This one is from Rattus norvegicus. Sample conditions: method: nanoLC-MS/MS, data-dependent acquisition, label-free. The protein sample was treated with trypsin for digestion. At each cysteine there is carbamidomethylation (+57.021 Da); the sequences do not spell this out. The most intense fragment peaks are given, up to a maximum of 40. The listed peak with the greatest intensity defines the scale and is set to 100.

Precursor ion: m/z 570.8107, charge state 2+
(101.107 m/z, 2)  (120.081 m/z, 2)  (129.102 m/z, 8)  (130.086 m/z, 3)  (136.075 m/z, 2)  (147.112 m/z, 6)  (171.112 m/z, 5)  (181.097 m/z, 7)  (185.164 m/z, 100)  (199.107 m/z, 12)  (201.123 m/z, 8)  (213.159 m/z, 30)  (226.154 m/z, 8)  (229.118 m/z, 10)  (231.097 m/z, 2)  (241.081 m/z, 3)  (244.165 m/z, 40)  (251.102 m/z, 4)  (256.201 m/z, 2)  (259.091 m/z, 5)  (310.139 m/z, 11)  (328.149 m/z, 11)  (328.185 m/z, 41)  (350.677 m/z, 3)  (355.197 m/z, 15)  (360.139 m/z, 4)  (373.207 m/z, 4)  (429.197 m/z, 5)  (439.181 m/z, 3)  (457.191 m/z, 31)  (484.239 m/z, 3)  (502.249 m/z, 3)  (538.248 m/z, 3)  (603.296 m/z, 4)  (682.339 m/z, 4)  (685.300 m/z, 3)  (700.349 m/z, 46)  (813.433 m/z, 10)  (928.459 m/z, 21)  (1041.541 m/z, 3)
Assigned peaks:
* 147.112 = y_1 +K
* 244.165 = y_2 +P
* 373.207 = y_3 +E
* 502.249 = y_4 +E
* 603.296 = y_5 +T
* 700.349 = y_6 +P
* 350.677 = y_6^2
* 813.433 = y_7 +L
* 928.459 = y_8 +D
* 1041.541 = y_9 +I
* 213.159 = b_2 +VI
* 328.185 = b_3 +D
* 129.102 = y_1-H2O
* 130.086 = y_1-NH3
* 226.154 = y_2-H2O
* 355.197 = y_3-H2O
* 484.239 = y_4-H2O
* 682.339 = y_6-H2O
* 185.164 = a_2
* 171.112 = PT-CO internal
* 181.097 = PT-H2O internal
* 199.107 = PT internal
* 201.123 = ID-CO internal
* 229.118 = ID internal
* 231.097 = TE internal
* 241.081 = EE-H2O internal
* 259.091 = EE internal
* 310.139 = PTE-H2O internal
* 328.149 = PTE internal
* 360.139 = TEE internal
* 457.191 = PTEE internal
* 101.107 = immonium K
ID: VIDLPTEEPK
Estimated probability: 0.99
Alternatives: n/a
Elemental formula: C51H85N11O18 | Calculated mass: 1139.6074 Da | Precursor mass error: -0.5 ppm | Bonds covered: 9 of 9 | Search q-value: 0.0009 | Measured neutral mass: 1139.607 Da